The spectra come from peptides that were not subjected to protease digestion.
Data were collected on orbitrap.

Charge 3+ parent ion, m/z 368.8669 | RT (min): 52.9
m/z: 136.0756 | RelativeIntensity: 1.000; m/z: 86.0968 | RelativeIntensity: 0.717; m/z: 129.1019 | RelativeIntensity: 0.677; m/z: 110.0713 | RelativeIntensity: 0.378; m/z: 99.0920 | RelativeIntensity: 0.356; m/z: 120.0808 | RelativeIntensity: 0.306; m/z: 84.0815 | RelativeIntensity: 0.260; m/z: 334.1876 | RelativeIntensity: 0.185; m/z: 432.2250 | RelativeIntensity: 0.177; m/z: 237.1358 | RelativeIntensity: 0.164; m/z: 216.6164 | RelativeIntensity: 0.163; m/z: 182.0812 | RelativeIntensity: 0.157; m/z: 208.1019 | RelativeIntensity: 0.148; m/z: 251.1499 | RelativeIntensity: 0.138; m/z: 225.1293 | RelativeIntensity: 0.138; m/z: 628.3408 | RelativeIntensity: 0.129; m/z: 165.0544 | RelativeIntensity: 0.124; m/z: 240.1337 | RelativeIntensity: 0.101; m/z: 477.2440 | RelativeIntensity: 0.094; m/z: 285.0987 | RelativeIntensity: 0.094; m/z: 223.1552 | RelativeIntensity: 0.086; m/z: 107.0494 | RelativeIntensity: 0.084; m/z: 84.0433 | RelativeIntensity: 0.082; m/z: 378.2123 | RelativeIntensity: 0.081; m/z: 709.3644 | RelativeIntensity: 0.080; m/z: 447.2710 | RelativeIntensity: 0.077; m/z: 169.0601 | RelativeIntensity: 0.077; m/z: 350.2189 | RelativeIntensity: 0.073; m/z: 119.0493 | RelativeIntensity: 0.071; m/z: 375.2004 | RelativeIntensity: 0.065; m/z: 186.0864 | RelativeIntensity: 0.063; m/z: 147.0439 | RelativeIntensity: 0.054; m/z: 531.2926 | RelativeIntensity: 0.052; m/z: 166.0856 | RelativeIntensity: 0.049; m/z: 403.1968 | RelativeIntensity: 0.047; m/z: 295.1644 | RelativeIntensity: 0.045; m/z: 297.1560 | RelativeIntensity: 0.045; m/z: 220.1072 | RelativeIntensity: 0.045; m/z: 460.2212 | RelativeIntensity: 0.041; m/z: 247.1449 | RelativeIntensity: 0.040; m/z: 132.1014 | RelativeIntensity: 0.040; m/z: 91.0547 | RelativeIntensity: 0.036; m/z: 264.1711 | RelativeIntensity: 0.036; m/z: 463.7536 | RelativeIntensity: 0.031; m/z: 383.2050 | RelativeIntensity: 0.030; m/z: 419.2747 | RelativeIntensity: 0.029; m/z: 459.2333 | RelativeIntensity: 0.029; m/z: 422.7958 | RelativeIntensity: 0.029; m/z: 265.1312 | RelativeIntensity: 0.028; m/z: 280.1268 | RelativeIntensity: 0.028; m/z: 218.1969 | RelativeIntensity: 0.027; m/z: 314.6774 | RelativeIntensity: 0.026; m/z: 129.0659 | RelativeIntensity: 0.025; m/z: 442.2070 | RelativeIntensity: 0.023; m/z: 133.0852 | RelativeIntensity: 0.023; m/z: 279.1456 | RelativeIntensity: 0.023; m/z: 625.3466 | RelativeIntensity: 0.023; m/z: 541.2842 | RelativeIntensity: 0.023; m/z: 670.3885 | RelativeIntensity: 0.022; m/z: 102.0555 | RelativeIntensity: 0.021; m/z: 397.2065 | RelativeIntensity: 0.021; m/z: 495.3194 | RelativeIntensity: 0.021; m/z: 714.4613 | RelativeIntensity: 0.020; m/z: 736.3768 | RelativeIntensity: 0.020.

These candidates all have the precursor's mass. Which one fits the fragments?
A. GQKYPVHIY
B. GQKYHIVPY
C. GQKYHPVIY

Chosen: A (GQKYPVHIY). Ion types: b and y; matched: 9 for A, 5 for B and 6 for C.

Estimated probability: 0.99
Ion assignments: 84.0433 immonium Q-NH3 | 84.0815 immonium K-NH3 | 86.0968 immonium L/I | 110.0713 immonium H | 136.0756 immonium Y | 169.0601 b2-NH3+ | 182.0812 y1+ | 186.0864 b2+ | 216.6164 y3++ | 223.1552 internal-HI-CO | 237.1358 internal-VH | 251.1499 internal-HI | 295.1644 y2+ | 297.1560 b3-NH3+ | 314.6774 y5++ | 334.1876 internal-PVH | 350.2189 internal-VHI | 397.2065 b7-NH3++ | 432.2250 y3+ | 447.2710 internal-PVHI | 459.2333 b4-H2O+ | 460.2212 b4-NH3+ | 477.2440 b4+ | 531.2926 y4+ | 628.3408 y5+